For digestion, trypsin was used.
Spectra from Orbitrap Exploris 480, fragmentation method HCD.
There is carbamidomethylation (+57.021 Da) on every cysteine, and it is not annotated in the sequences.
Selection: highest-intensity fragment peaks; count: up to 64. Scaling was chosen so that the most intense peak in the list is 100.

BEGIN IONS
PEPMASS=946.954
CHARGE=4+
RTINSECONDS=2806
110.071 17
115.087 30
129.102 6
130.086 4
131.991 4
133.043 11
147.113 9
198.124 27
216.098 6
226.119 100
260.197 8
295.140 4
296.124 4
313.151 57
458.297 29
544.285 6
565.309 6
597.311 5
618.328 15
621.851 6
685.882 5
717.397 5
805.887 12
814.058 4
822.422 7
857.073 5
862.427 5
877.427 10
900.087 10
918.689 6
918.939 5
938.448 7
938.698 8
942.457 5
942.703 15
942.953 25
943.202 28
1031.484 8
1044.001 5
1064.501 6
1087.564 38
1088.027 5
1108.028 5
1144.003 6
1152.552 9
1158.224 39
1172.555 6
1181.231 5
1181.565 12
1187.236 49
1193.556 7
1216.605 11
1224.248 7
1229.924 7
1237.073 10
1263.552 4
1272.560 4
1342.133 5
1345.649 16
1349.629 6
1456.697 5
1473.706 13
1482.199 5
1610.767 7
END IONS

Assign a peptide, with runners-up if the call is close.
PQSPQQRPPLLQQCCNELHQEEPLCVCPTLK
Probability: 99%

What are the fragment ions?
* 147.113 = y1
* 260.197 = y2
* 458.297 = y4
* 618.328 = y5
* 717.397 = y6
* 877.427 = y7
* 1087.564 = y9
* 544.285 = y9++
* 1216.605 = y10
* 1345.649 = y11
* 1473.706 = y12
* 1610.767 = y13
* 805.887 = y13++
* 862.427 = y14++
* 1144.003 = y18++
* 1482.199 = y24++
* 1158.224 = y28+++
* 1187.236 = y29+++
* 1229.924 = y30+++
* 226.119 = b2
* 313.151 = b3
* 822.422 = b7
* 565.309 = b10++
* 621.851 = b11++
* 685.882 = b12++
* 1031.484 = b17++
* 1088.027 = b18++
* 814.058 = b20+++
* 857.073 = b21+++
* 1349.629 = b22++
* 900.087 = b22+++
* 129.102 = y1-H2O
* 130.086 = y1-NH3
* 1263.552 = y20-NH3++
* 295.140 = b3-H2O
* 296.124 = b3-NH3
* 198.124 = a2
* 942.457 = precursor-H2O++++
* 942.703 = precursor-NH3++++
* 216.098 = int. QS
* 110.071 = imm H
* 133.043 = imm C(cam)
* 942.953 = precursor-NH3++++ M+1
* 943.202 = precursor-NH3++++ M+2

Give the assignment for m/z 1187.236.
Identity of m/z 1187.236: y29+++ - the last 29 residues (SPQQRPPLLQQCCNELHQEEPLCVCPTLK), charge 3+.

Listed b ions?
b2, b3, b7, b10, b11, b12, b17, b18, b20, b21 and b22.

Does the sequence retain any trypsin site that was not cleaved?
Missed cleavages: none.